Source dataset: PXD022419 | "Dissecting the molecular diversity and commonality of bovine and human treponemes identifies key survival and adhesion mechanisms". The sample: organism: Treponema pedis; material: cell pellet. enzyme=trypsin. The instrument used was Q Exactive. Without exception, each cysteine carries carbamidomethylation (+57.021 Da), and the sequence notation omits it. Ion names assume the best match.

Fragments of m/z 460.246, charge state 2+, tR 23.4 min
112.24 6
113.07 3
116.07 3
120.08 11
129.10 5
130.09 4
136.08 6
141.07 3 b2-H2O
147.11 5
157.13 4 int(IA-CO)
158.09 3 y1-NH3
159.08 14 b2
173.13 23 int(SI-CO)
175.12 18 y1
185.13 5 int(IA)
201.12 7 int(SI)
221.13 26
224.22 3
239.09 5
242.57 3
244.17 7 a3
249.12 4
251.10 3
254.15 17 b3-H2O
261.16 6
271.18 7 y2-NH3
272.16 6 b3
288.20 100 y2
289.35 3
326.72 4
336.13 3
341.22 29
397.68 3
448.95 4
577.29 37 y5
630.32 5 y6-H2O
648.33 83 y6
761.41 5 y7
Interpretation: ASIASSDIR (almost certain, 99%)
Molecular formula: C37H66N12O15 | Theoretical neutral mass: 918.4771 Da | Matched intensity: 71% | Backbone bonds with an ion: 5 of 8 | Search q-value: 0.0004 | Protein match: Uncharacterized protein (TPE_2287, S6A4T6) | Protein positions: 77-85 | Precursor neutral mass: 918.477 Da | Order taken from the database: A1-S2, S5-D7